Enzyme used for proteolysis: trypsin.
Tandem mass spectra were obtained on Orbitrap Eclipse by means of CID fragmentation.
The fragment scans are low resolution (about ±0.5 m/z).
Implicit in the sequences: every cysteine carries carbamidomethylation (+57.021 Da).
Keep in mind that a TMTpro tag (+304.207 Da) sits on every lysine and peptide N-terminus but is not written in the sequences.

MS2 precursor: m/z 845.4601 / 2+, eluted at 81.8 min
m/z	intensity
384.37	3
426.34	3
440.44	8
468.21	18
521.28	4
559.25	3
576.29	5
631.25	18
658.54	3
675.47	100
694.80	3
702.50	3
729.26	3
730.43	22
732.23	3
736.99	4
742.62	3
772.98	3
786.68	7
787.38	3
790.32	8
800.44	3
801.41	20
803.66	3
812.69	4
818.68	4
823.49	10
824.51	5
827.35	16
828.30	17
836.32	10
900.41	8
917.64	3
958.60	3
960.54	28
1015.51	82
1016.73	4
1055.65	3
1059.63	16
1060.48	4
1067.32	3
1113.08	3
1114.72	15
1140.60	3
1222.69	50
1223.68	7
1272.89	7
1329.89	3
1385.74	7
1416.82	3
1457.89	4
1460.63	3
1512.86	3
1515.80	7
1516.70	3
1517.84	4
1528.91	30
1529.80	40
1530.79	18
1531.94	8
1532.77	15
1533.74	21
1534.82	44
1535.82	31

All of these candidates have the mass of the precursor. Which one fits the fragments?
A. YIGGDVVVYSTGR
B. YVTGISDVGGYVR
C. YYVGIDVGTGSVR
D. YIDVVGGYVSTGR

Option C.

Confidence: 0.99
Assignments: a1 at 440.44, b1 at 468.21, y6-NH3 at 559.25, y6 at 576.29, b2 at 631.25, y7 at 675.47, a3 at 702.50, b3 at 730.43, b4 at 787.38, y8 at 790.32, p-H2O++ at 836.32, b5 at 900.41, y10 at 960.54, b6 at 1015.51, y11 at 1059.63, y11 isotope at 1060.48, b7 at 1114.72, y12 at 1222.69, y12 isotope at 1223.68, b9 at 1272.89, b10 at 1329.89, b11 at 1416.82, b12 at 1515.80, b12 isotope at 1516.70